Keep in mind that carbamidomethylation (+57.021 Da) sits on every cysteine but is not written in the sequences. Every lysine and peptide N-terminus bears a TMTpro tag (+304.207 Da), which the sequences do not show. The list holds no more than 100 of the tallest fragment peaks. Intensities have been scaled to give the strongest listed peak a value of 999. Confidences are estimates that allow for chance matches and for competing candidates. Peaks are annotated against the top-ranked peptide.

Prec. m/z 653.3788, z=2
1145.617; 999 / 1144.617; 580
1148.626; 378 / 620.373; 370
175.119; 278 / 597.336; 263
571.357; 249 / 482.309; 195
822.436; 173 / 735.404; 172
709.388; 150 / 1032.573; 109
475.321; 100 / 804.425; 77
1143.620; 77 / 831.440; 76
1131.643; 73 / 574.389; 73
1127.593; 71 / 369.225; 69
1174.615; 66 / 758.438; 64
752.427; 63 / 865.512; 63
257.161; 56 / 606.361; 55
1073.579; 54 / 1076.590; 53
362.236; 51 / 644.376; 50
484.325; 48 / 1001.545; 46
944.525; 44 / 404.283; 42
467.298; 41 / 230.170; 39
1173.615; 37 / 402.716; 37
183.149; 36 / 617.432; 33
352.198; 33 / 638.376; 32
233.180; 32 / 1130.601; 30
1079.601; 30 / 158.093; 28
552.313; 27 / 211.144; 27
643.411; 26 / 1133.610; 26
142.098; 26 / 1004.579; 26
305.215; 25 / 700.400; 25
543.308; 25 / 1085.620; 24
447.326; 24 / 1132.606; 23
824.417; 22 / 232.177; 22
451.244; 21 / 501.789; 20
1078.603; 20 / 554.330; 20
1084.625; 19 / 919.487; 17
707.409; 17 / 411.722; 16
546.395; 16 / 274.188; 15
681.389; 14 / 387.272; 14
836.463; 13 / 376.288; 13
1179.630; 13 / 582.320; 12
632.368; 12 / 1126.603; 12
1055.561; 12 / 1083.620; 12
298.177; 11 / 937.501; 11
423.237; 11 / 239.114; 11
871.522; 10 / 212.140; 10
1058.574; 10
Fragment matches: y1 +R at 175.119; y2 +V at 274.188; y3 +I at 387.272; y4 +P at 484.325; y5 +S at 571.357; y6 +E at 700.400; y7 +M at 831.440; y8 +I at 944.525; b1 +G at 362.236; b2 +I at 475.321; b3 +M at 606.361; b4 +E at 735.404; b5 +S at 822.436; b6 +P at 919.487; b7 +I at 1032.573; b8 +V at 1131.643; y1-17 at 158.093; y2-17 at 257.161; y4-17 at 467.298; y5-17 at 554.330; b5-18 at 804.425; a2 at 447.326; a4 at 707.409; a7 at 1004.579; precursor-18^2 at 644.376; int. SPI at 298.177; cleaved tag at 305.215
Call: GIMESPIVR
Confidence in the match: 99%
Elemental formula: C51[13C]7H101N13[15N]2O16S
Intensity explained: 29%
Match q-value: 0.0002
Taxon: Mus musculus
Measured neutral mass: 1304.743 Da
Order taken from the database: none

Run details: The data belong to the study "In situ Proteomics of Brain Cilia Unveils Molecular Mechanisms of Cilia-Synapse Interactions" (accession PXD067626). Species: Mus musculus. Conditions of this sample: extract: streptavidin-enriched biotinylated proteins; fraction: fraction 6. The proteins underwent trypsin digestion. Fragmentation was done with HCD.